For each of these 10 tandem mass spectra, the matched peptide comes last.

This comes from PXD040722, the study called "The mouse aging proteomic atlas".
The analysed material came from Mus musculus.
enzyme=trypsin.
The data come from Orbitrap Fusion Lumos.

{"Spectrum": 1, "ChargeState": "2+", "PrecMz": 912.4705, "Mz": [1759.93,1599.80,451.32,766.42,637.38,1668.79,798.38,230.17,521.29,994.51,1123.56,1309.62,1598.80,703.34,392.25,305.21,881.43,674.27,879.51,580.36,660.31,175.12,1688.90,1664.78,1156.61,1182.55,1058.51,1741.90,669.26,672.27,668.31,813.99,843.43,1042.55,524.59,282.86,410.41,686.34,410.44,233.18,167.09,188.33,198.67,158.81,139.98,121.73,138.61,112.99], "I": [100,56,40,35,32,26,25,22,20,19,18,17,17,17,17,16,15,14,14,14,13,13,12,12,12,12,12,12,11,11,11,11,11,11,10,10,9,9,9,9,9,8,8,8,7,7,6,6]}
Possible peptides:
  [+304.2071]-SEM[+15.9949]NYIEGEK[+304.2071], probability 99%
Modified residues: a TMTpro tag on the N-terminus, oxidation on M3 and a TMTpro tag on K10
Peak labels: [(451.32, "y1"), (580.36, "y2"), (637.38, "y3"), (766.42, "y4"), (879.51, "y5"), (1156.61, "y7"), (392.25, "b1"), (521.29, "b2"), (1058.51, "b6"), (881.43, "b5-CH4SO"), (994.51, "b6-CH4SO"), (1123.56, "b7-CH4SO"), (1309.62, "b9-CH4SO"), (305.21, "cleaved tag")]

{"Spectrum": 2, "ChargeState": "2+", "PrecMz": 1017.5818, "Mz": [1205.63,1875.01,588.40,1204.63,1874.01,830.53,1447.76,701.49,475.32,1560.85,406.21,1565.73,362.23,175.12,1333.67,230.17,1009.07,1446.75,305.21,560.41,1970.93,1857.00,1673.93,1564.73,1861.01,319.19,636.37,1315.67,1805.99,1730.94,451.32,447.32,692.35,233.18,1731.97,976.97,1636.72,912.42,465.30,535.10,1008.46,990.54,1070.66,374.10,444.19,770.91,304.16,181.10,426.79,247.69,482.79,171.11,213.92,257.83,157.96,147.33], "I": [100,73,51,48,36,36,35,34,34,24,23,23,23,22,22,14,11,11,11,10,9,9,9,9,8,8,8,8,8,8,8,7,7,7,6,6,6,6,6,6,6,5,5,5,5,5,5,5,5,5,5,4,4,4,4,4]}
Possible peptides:
  [+304.2071]-GLLIEPAANSYLLAER, probability 90%
Modified residues: a TMTpro tag on the N-terminus
Peak labels: [(175.12, "y1"), (304.16, "y2"), (1204.63, "y11"), (1333.67, "y12"), (1446.75, "y13"), (362.23, "b1"), (475.32, "b2"), (588.40, "b3"), (701.49, "b4"), (830.53, "b5"), (1315.67, "y12-H2O"), (447.32, "a2"), (560.41, "a3"), (1009.07, "prec-NH3++"), (305.21, "cleaved tag")]

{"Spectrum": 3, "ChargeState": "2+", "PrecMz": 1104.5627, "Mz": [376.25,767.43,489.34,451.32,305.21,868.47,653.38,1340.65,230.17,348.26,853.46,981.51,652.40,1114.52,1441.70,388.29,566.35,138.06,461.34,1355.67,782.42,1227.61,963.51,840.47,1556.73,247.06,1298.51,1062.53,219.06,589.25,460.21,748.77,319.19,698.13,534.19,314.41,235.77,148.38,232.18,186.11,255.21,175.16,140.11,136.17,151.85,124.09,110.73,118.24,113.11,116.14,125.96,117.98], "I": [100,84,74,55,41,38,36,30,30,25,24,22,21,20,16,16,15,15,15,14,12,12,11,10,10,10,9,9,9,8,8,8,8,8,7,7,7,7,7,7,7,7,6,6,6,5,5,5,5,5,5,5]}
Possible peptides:
  [+304.2071]-AIYDTPC[+45.9877]IQAESDK[+304.2071], probability 90%
Peak labels: [(451.32, "y1"), (566.35, "y2"), (653.38, "y3"), (782.42, "y4"), (853.46, "y5"), (981.51, "y6"), (1340.65, "y9"), (1441.70, "y10"), (1556.73, "y11"), (376.25, "b1"), (489.34, "b2"), (652.40, "b3"), (767.43, "b4"), (868.47, "b5"), (1114.52, "b7"), (1227.61, "b8"), (1355.67, "b9"), (963.51, "y6-H2O"), (348.26, "a1"), (461.34, "a2"), (840.47, "a5"), (219.06, "int. PC[+45.9877]-CO"), (247.06, "int. PC[+45.9877]"), (305.21, "cleaved tag")]

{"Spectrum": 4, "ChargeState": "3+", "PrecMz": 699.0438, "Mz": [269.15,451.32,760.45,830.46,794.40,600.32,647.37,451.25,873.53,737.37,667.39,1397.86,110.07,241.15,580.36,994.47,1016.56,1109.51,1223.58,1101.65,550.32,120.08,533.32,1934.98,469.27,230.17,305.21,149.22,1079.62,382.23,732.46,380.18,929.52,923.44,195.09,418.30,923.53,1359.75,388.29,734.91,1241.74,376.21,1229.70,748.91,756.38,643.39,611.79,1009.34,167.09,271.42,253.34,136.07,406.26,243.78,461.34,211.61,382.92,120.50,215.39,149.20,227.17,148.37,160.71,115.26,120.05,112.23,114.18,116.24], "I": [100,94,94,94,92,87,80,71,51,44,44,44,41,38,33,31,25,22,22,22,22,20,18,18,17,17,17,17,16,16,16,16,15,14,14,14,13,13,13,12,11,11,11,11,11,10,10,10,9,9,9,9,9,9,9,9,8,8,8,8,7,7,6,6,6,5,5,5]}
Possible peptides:
  [+304.2071]-LDNILLDAEGHC[+45.9877]K[+304.2071], probability 90%
Peak labels: [(451.32, "y1"), (600.32, "y2"), (737.37, "y3"), (794.40, "y4"), (923.44, "y5"), (994.47, "y6"), (1109.51, "y7"), (418.30, "b1"), (533.32, "b2"), (647.37, "b3"), (760.45, "b4"), (873.53, "b5"), (1101.65, "b7"), (732.46, "a4"), (167.09, "int. GH-CO"), (195.09, "int. GH"), (227.17, "int. IL"), (110.07, "H immonium"), (305.21, "cleaved tag")]

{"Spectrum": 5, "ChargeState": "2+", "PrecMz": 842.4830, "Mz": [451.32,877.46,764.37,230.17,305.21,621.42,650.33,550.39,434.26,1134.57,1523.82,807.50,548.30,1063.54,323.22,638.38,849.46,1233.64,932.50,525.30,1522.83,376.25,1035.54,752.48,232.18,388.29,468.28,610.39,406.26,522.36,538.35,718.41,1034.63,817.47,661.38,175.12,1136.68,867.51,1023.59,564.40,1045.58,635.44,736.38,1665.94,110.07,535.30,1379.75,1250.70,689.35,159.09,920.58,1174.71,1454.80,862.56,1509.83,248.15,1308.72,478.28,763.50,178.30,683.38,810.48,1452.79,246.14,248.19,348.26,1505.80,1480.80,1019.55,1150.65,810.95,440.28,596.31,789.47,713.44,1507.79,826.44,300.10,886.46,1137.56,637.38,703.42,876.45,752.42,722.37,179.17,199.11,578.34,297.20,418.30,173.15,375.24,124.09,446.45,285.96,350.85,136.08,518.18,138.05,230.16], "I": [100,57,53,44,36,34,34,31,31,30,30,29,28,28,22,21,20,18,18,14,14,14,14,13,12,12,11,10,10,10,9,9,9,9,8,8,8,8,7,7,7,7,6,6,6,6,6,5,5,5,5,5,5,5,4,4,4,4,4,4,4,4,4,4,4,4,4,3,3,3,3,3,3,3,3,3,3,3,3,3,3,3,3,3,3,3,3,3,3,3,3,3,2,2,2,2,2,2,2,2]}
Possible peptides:
  [+304.2071]-ETDNLWAVK[+304.2071], probability 99%
Modified residues: a TMTpro tag on the N-terminus and a TMTpro tag on K9
Peak labels: [(451.32, "y1"), (550.39, "y2"), (621.42, "y3"), (807.50, "y4"), (920.58, "y5"), (1034.63, "y6"), (1250.70, "y8"), (434.26, "b1"), (535.30, "b2"), (650.33, "b3"), (764.37, "b4"), (877.46, "b5"), (1063.54, "b6"), (1134.57, "b7"), (1233.64, "b8"), (406.26, "a1"), (736.38, "a4"), (849.46, "a5"), (1035.54, "a6"), (159.09, "W immonium"), (305.21, "cleaved tag")]

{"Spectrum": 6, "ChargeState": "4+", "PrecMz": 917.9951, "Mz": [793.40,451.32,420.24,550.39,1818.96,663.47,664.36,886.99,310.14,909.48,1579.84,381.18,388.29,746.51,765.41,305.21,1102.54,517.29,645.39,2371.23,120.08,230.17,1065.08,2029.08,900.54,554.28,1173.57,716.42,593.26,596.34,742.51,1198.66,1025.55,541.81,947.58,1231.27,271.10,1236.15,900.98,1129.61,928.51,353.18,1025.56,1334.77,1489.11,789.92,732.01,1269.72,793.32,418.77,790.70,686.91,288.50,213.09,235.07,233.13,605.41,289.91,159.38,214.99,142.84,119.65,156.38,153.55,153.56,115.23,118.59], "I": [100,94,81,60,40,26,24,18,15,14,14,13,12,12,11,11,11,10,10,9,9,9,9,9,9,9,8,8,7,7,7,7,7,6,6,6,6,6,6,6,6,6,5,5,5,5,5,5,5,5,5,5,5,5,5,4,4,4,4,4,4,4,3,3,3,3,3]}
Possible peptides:
  [+304.2071]-DPFEPPDAPDK[+304.2071]PIVEDVTSNSM[+15.9949]LVK[+304.2071], probability 90%
Modified residues: a TMTpro tag on the N-terminus, a TMTpro tag on K11, oxidation on M22 and a TMTpro tag on K25
Peak labels: [(451.32, "y1"), (550.39, "y2"), (663.47, "y3"), (420.24, "b1"), (517.29, "b2"), (664.36, "b3"), (793.40, "b4"), (1102.54, "b7"), (1173.57, "b8"), (909.48, "b11++"), (2371.23, "b16"), (746.51, "y4-CH4SO"), (947.58, "y6-CH4SO"), (765.41, "a4"), (213.09, "int. PD"), (235.07, "int. SM[+15.9949]"), (310.14, "int. PPD"), (381.18, "int. PPDA"), (554.28, "int. PIVED"), (593.26, "int. PPDAPD"), (645.39, "int. PDK[+304.2071]"), (716.42, "int. APDK[+304.2071]"), (742.51, "int. K[+304.2071]PIV"), (928.51, "int. PDAPDK[+304.2071]"), (120.08, "F immonium"), (305.21, "cleaved tag")]

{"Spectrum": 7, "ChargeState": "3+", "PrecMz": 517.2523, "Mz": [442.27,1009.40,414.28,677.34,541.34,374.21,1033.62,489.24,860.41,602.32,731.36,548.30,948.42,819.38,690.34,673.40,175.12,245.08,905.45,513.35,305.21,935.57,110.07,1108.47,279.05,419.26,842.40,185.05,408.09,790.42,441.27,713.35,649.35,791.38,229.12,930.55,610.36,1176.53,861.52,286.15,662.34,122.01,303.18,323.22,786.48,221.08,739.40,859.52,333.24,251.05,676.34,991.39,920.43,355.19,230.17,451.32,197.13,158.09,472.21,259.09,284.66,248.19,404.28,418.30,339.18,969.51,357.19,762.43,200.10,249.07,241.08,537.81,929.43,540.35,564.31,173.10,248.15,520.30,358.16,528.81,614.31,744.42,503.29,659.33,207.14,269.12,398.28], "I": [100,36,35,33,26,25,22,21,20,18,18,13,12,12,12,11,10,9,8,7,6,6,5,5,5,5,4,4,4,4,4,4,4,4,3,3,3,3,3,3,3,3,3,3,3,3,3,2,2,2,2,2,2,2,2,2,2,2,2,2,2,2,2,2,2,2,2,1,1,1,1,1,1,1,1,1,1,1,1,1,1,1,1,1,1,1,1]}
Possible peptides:
  [+304.2071]-HVC[+45.9877]EELDAQR, probability 90%
Peak labels: [(175.12, "y1"), (303.18, "y2"), (374.21, "y3"), (489.24, "y4"), (602.32, "y5"), (731.36, "y6"), (860.41, "y7"), (1009.40, "y8"), (1108.47, "y9"), (442.27, "b1"), (541.34, "b2"), (690.34, "b3"), (819.38, "b4"), (948.42, "b5"), (1176.53, "b7"), (158.09, "y1-NH3"), (286.15, "y2-NH3"), (357.19, "y3-NH3"), (472.21, "y4-NH3"), (713.35, "y6-H2O"), (842.40, "y7-H2O"), (991.39, "y8-H2O"), (414.28, "a1"), (513.35, "a2"), (662.34, "a3"), (791.38, "a4"), (920.43, "a5"), (200.10, "int. AQ"), (221.08, "int. VC[+45.9877]-CO"), (229.12, "int. LD"), (241.08, "int. EE-H2O"), (249.07, "int. VC[+45.9877]"), (251.05, "int. C[+45.9877]E-CO"), (259.09, "int. EE"), (279.05, "int. C[+45.9877]E"), (358.16, "int. ELD"), (408.09, "int. C[+45.9877]EE"), (110.07, "H immonium"), (305.21, "cleaved tag")]

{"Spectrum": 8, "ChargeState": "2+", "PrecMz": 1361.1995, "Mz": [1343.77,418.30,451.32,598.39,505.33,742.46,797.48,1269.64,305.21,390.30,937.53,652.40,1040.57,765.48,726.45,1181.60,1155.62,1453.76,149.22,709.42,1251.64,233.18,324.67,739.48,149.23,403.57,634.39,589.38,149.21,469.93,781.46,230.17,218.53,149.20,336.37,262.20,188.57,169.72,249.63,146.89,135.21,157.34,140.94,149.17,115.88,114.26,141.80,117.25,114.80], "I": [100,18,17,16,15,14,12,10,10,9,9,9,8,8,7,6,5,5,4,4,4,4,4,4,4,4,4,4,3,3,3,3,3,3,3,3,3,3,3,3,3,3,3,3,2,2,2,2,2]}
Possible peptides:
  [+304.2071]-ISFLGDEDSALDNGGEAQFK[+304.2071], probability 99%
Modified residues: a TMTpro tag on the N-terminus and a TMTpro tag on K20
Peak labels: [(451.32, "y1"), (598.39, "y2"), (726.45, "y3"), (797.48, "y4"), (1040.57, "y7"), (1269.64, "y9"), (1453.76, "y11"), (418.30, "b1"), (505.33, "b2"), (652.40, "b3"), (765.48, "b4"), (937.53, "b6"), (1181.60, "b8"), (709.42, "y3-NH3"), (634.39, "b3-H2O"), (390.30, "a1"), (305.21, "cleaved tag")]

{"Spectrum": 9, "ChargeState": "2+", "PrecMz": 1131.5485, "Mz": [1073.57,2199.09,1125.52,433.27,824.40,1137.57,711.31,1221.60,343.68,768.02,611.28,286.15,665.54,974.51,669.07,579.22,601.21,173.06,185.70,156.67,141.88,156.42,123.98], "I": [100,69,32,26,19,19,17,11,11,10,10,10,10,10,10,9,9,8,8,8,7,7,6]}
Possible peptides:
  [+304.2071]-QEC[+45.9877]IVSDPSFSM[+15.9949]VAVQR, probability 90%
Peak labels: [(1137.57, "y10"), (433.27, "b1"), (711.31, "b3"), (824.40, "b4"), (1125.52, "b7"), (286.15, "y2-NH3"), (1073.57, "y10-CH4SO")]

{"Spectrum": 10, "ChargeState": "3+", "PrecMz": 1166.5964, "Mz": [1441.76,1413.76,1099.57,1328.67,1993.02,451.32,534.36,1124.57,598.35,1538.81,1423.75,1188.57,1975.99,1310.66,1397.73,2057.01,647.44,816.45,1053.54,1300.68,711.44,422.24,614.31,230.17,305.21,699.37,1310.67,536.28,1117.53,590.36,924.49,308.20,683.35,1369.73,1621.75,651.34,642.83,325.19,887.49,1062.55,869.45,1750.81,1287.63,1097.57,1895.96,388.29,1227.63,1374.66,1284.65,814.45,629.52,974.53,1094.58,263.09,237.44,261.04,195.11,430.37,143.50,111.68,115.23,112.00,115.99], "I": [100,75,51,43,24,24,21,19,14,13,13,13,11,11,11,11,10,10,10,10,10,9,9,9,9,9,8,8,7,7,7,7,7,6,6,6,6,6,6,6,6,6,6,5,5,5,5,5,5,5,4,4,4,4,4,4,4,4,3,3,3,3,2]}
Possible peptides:
  [+304.2071]-ERPEAPDQTLPPLNNFSVAEC[+45.9877]QLM[+15.9949]K[+304.2071], probability 90%
Peak labels: [(451.32, "y1"), (598.35, "y2"), (711.44, "y3"), (1117.53, "y6"), (1188.57, "y7"), (1287.63, "y8"), (1374.66, "y9"), (2057.01, "y15"), (590.36, "b2"), (816.45, "b4"), (887.49, "b5"), (1099.57, "b7"), (1227.63, "b8"), (614.31, "b8++"), (1328.67, "b9"), (1441.76, "b10"), (1538.81, "b11"), (1062.55, "b16++"), (534.36, "y2-CH4SO"), (647.44, "y3-CH4SO"), (924.49, "y5-CH4SO"), (1124.57, "y7-CH4SO"), (1310.67, "y9-CH4SO"), (1895.96, "y14-CH4SO"), (1993.02, "y15-CH4SO"), (1310.66, "b9-H2O"), (1423.75, "b10-H2O"), (1053.54, "b16-H2O++"), (1097.57, "b17-NH3++"), (1300.68, "a9"), (1413.76, "a10"), (195.11, "int. PP"), (308.20, "int. LPP"), (325.19, "int. PLN"), (422.24, "int. PPLN"), (536.28, "int. PPLNN"), (683.35, "int. PPLNNF"), (305.21, "cleaved tag")]